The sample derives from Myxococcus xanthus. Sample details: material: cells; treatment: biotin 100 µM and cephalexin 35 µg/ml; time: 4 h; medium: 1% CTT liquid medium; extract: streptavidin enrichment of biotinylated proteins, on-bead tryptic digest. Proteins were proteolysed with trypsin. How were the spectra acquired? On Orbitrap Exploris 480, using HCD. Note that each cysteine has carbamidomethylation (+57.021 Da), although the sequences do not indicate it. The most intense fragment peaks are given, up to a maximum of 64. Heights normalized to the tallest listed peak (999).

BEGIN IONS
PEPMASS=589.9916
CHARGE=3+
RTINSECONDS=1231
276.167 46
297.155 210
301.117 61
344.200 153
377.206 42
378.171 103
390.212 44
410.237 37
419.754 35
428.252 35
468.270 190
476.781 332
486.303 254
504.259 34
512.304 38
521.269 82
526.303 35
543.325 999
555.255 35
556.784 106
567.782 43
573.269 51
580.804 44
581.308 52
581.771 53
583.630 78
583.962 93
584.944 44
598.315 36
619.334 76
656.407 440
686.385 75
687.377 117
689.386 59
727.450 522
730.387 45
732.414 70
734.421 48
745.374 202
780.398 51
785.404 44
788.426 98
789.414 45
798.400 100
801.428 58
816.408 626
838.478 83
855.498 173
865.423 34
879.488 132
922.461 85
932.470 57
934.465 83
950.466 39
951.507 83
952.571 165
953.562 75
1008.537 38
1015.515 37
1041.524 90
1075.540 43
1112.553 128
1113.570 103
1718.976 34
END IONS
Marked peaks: y2+ +TR 276.167, y4+ +PL 486.303, y5+ +G 543.325, y6+ +L 656.407, y7+ +A 727.450, y8+ +Q 855.498, y9+ +P 952.571, y9++ 476.781, y10++ +A 512.304, b4+ 428.252, b7+ +STE 745.374, b8+ +A 816.408, b10+ +PQ 1041.524, b10++ 521.269, b11+ +A 1112.553, b11++ 556.784, y5-NH3+ 526.303, y8-NH3+ 838.478, y9-NH3++ 468.270, b4-H2O+ 410.237, b6-H2O+ 598.315, b8-H2O+ 798.400, b16-H2O++ 788.426, internal APQ 297.155
Suggested sequence: KIDASTEAPQALGPLTR (confident, 99%)
Modifications: none
Mass error: +0.2 ppm
Explained intensity: 67%
Bonds covered: 9 of 16
From protein: WYL domain-containing protein (HNV28_10885, A0A7Y4MQV9)
Position in protein: 132-148
Species: Myxococcus xanthus
Measured neutral mass: 1766.953 Da
Order not shown by the fragments: K1-A4, S5-E7, P14-L15, T16-R17